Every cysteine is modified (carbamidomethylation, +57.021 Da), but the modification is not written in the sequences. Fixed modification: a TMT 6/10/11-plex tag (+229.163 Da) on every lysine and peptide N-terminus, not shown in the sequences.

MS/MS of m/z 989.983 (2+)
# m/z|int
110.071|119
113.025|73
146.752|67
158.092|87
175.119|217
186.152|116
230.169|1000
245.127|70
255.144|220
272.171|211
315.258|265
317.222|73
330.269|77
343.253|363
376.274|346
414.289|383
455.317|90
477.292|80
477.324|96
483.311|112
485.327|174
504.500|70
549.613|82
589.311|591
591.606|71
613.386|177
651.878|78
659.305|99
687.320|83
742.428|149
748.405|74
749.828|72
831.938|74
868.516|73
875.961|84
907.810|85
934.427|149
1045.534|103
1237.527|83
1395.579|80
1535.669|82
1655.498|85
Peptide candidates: {"LAAQESSETEDMSVPR": "firm, 99%"}
Mods: only the fixed ones; Chemical formula: C78[13C]4H136N21[15N]O32S; Monoisotopic mass: 1977.9516 Da; Bonds covered: 9 of 15; Source protein: WASH complex subunit 2A (WASHC2A, Q641Q2); Location: 1048-1063; Taxon: Homo sapiens; Neutral mass: 1977.951 Da; Residues whose order the peaks leave open: S6-E8, T9-D11, M12-V14
Peak labels:
158.092,y1-NH3
175.119,y1
230.169,whole tag
255.144,y2-NH3
272.171,y2
315.258,a1
343.253,b1
414.289,b2
485.327,b3
589.311,y5
613.386,b4
742.428,b5
934.427,y8
1045.534,b8
1237.527,y11

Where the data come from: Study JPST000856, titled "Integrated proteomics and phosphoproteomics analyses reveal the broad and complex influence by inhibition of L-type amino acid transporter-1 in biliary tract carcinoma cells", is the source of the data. The sample was obtained from Homo sapiens. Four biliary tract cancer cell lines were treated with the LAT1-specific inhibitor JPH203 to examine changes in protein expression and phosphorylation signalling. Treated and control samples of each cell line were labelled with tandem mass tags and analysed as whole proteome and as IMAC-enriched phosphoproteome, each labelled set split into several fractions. Peptides were produced with trypsin as the protease. Mass spectrometer used: Q Exactive.